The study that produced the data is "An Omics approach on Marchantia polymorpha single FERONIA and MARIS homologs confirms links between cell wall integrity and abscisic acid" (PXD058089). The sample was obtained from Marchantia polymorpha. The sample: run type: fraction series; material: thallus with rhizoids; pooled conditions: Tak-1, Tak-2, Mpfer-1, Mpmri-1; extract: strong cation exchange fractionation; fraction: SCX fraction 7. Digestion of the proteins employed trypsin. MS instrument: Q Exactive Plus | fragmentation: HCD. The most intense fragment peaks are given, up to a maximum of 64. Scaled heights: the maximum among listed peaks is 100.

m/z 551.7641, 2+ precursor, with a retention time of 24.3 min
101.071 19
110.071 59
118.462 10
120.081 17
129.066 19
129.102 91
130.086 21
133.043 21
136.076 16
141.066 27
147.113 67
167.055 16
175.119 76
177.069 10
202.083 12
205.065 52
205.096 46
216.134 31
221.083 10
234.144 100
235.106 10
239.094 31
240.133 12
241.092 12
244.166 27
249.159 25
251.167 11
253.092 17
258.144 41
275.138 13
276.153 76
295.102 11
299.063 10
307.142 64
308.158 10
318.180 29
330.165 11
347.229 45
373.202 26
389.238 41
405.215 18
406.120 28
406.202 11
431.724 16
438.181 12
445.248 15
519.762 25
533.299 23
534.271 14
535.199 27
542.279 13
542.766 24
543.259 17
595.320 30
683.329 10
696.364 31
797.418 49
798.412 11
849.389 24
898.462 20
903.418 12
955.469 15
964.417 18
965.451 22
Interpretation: M[Oxidation]GTTTGYTVR
Reliability: 99%
Runners-up: n/a
Formula: C45H75N13O17S; Calculated monoisotopic mass: 1101.5125 Da; Mass error: +1.1 ppm; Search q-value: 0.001; From protein: Large ribosomal subunit protein uL23c (rpl23, A0A2Z6DTB6); Location: 62-71; Organism: Marchantia polymorpha; Order taken from the database: M1-G2, G6-V9
Marked peaks: {"y_1": 175.119, "y_5": 595.320, "y_6": 696.364, "y_7": 797.418, "y_8": 898.462, "b_2": 205.065, "b_2-CH4SO": 141.066, "a_2": 177.069, "parent-CH4SO²⁺": 519.762, "parent-H2O²⁺": 542.766, "Y immonium": 136.076}